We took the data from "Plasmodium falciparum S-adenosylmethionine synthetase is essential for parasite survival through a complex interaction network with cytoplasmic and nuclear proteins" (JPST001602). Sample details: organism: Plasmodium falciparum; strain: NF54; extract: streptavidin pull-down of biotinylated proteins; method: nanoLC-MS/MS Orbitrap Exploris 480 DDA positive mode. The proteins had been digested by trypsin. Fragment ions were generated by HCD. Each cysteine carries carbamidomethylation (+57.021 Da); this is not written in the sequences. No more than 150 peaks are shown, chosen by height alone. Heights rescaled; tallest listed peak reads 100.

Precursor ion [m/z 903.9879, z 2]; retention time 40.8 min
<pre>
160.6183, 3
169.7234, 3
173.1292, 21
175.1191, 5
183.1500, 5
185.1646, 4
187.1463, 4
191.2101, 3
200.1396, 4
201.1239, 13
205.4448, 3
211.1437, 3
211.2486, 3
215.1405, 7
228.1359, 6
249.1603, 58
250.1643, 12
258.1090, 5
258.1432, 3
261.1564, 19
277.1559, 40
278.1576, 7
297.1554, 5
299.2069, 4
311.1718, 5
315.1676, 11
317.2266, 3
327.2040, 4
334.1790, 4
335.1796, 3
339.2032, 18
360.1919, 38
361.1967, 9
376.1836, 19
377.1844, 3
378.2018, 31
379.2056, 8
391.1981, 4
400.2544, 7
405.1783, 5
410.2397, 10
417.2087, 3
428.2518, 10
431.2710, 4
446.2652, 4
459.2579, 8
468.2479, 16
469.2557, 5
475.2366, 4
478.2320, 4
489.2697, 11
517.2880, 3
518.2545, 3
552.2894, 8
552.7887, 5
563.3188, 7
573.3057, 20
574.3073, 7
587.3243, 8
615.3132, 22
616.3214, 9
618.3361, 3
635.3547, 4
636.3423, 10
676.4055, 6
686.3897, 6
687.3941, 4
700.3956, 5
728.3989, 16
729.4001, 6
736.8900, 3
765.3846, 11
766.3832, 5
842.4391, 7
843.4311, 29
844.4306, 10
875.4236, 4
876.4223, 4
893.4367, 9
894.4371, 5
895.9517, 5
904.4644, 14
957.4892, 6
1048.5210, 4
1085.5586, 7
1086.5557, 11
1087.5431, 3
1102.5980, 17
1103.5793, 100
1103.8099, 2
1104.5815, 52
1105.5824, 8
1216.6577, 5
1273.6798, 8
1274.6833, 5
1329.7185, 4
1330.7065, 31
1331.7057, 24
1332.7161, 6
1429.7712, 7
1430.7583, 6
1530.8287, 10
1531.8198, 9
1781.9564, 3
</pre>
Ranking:
1. YITVGGIPLQEFIN(+0.98)NK [firm]
Chemical formula: C84H131N19O25 | Precursor error: +2.7 ppm | Share of listed intensity explained: 76% | Bond coverage: 12 of 15 | Measured neutral mass: 1805.961 Da | Residues the ladder does not order: Y1-I2, P8-L9, N15-K16
Assigned peaks:
173.13 int(TV-CO)
183.15 int(IP-CO)
187.15 int(IT-CO)
201.12 int(TV)
211.14 int(IP)
215.14 int(IT)
228.14 int(GGI)
249.16 a2
250.16 a2 M+1
258.11 int(QE)
258.14 int(TVG)
261.16 y2
277.16 b2
278.16 b2 M+1
315.17 int(TVGG)
327.20 int(VGGI)
339.20 int(PLQ)
360.19 b3-H2O
361.20 b3-H2O M+1
376.18 y3
377.18 y3 M+1
378.20 b3
379.21 b3 M+1
405.18 int(QEF)
459.26 b4-H2O
468.25 int(PLQE)
469.26 int(PLQE) M+1
489.27 y4
552.29 y9++
552.79 y9++ M+1
573.31 b6-H2O
574.31 b6-H2O M+1
615.31 int(PLQEF)
616.32 int(PLQEF) M+1
636.34 y5
686.39 b7-H2O
687.39 b7-H2O M+1
728.40 int(PLQEFI)
729.40 int(PLQEFI) M+1
765.38 y6
766.38 y6 M+1
875.42 y7-H2O
876.42 y7-NH3
893.44 y7
894.44 y7 M+1
1085.56 y9-H2O
1086.56 y9-NH3
1103.58 y9
1104.58 y9 M+1
1105.58 y9 M+2
1216.66 y10
1273.68 y11
1274.68 y11 M+1
1330.71 y12
1331.71 y12 M+1
1332.72 y12 M+2
1429.77 y13
1530.83 y14
1531.82 y14 M+1